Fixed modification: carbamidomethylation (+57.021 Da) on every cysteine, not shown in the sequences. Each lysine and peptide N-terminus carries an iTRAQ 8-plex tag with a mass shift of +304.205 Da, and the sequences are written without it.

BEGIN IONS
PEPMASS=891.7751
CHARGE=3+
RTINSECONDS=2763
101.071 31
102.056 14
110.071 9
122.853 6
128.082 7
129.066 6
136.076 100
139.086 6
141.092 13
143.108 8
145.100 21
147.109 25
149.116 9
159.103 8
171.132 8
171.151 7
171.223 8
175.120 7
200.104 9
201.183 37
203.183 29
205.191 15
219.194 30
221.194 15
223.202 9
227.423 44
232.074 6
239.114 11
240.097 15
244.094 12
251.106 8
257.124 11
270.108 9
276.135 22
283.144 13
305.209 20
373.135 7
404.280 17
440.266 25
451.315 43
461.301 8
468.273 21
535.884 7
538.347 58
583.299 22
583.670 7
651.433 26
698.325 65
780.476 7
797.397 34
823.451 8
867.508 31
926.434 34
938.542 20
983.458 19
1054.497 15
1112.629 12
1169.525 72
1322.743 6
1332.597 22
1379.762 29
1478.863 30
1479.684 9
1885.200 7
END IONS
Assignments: y1+ +K at 451.315 | y2+ +S at 538.347 | y3+ +L at 651.433 | y4+ +E at 780.476 | y5+ +S at 867.508 | y6+ +A at 938.542 | b1+ +Y at 468.273 | b2+ +D at 583.299 | b3+ +D at 698.325 | b4+ +V at 797.397 | b5+ +E at 926.434 | b6+ +G at 983.458 | b7+ +A at 1054.497 | b8+ +N(+0.98) at 1169.525 | b9+ +Y at 1332.597 | int. GA at 129.066 | int. QA at 200.104 | int. GAN(+0.98) at 244.094 | int. QQ at 257.124 | int. FQ at 276.135 | int. EGAN(+0.98) at 373.135 | Q immonium at 101.071 | E immonium at 102.056 | Y immonium at 136.076 | intact tag at 305.209
Top hit: YDDVEGAN(+0.98)YFQQASELSK
Estimated probability: 99%
Modified residues: deamidation on N8 | Formula: C104[13C]14H177N27[15N]2O41 | Error: -1.2 ppm | Bond coverage: 15 of 17

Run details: Sample origin: Capra hircus. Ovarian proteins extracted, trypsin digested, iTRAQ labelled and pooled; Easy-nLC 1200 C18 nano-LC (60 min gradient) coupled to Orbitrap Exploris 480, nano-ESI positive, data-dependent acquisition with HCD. The sample: strain: Anhui white goat; material: ovary; itraq mix: prepubertal and pubertal ovaries. The peptides result from digestion with trypsin.